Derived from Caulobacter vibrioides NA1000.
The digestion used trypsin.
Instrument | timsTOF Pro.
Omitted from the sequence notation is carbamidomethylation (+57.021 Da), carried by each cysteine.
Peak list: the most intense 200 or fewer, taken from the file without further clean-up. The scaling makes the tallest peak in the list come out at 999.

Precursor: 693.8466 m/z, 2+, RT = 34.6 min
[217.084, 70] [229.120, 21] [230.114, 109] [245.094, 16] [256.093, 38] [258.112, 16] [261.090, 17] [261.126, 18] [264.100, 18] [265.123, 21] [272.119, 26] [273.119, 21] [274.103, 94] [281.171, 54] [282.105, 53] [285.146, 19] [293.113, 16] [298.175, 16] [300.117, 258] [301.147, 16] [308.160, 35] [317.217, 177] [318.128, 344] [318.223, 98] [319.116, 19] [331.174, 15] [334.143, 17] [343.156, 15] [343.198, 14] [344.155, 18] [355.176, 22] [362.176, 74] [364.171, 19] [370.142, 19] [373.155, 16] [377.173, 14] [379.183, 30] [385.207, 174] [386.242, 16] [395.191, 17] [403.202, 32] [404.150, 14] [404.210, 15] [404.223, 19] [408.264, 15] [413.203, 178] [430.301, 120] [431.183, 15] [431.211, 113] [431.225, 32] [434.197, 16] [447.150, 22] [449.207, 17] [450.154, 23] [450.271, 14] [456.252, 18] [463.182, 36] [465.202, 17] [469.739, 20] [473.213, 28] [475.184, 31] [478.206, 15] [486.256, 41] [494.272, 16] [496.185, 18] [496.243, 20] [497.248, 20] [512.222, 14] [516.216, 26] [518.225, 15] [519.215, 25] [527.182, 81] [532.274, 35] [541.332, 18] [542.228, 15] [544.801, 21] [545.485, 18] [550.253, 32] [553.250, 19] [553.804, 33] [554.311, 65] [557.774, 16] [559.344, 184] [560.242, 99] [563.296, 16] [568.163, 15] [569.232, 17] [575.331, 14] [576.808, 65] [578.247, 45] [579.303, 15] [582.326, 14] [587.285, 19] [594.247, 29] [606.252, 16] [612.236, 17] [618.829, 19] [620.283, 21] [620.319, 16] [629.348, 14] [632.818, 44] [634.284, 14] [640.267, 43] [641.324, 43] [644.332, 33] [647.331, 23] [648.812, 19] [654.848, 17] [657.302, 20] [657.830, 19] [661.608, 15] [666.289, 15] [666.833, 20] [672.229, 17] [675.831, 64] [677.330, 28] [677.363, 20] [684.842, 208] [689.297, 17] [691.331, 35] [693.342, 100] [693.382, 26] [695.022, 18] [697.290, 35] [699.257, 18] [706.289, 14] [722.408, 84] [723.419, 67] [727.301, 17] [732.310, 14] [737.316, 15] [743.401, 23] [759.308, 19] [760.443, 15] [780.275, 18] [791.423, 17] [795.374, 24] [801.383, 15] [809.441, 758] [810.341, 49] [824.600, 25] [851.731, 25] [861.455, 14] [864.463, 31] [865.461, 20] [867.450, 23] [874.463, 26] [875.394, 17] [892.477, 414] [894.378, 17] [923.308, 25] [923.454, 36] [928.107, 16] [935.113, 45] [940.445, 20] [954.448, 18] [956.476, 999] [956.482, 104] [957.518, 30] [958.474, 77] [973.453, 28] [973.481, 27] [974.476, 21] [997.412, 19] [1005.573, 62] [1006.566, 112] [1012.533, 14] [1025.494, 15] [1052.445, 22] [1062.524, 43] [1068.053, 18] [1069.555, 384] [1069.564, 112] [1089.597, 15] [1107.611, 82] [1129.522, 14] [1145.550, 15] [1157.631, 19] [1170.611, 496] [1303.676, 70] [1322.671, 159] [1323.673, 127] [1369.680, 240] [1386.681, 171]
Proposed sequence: SETIM[Oxidation]SYELGLK (0.99)
Modified residues: oxidation on M5
Error: +2.7 ppm
Bond coverage: 8 of 11
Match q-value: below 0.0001
Protein: TonB-dependent receptor (CCNA_02048, A0A0H3C9P0)
Organism: Caulobacter vibrioides
What each peak is:
317.217: y3
430.301: y4
559.344: y5
722.408: y6
809.441: y7
956.476: y8
1069.564: y9
1170.611: y10
217.084: b2
318.128: b3
431.211: b4
578.247: b5
541.332: y5-H2O
791.423: y7-H2O
892.477: y8-CH4SO
469.739: y8-H2O++
576.808: y10-H2O++
641.324: y11-H2O++
300.117: b3-H2O
413.203: b4-H2O
560.242: b5-H2O
810.341: b7-H2O
1052.445: b9-H2O
550.253: a5
684.842: p-H2O++
1386.681: p
261.126: internal IM[Oxidation]
293.113: internal YE
362.176: internal TIM[Oxidation]
449.207: internal TIM[Oxidation]S
527.182: internal M[Oxidation]SYE